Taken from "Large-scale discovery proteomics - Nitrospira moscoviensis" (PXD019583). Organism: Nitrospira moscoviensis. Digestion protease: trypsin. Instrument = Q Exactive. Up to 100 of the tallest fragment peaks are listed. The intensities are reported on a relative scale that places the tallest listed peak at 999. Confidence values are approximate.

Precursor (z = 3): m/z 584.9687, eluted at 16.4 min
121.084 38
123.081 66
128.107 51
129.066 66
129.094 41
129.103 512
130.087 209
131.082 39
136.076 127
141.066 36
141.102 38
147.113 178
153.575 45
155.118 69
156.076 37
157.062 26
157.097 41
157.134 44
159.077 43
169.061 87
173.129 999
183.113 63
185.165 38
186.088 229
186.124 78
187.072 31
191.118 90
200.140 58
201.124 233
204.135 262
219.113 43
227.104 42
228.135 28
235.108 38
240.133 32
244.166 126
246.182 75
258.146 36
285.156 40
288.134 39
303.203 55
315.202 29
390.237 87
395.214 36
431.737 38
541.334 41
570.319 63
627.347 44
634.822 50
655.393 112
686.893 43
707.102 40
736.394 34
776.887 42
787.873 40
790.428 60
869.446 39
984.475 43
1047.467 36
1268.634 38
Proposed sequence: TVGQVGNLDHENVSVGK - 0.99
Chemical formula: C73H121N23O27
Theoretical neutral mass: 1751.8802 Da
Precursor error: +2.3 ppm
Source protein: Large ribosomal subunit protein uL2 (rplB, A0A0K2GAK5)
Location: 191-207
Organism: Nitrospira moscoviensis
Residues the ladder does not order: T1-V2, Q4-V5, G6-L8, H10-V13
Fragment matches:
173.129: a2
129.103: y1-H2O
204.135: y2
201.124: b2
186.088: int(GQ)
130.087: y1-NH3
147.113: y1
390.237: y4
186.124: y2-H2O
183.113: b2-H2O
200.140: int(QV-CO)
303.203: y3
634.822: y12++
984.475: y9
776.887: y15++
157.097: int(VG)
285.156: int(VGQ)
869.446: y8
1268.634: y12
258.146: b3
240.133: b3-H2O
228.135: int(QV)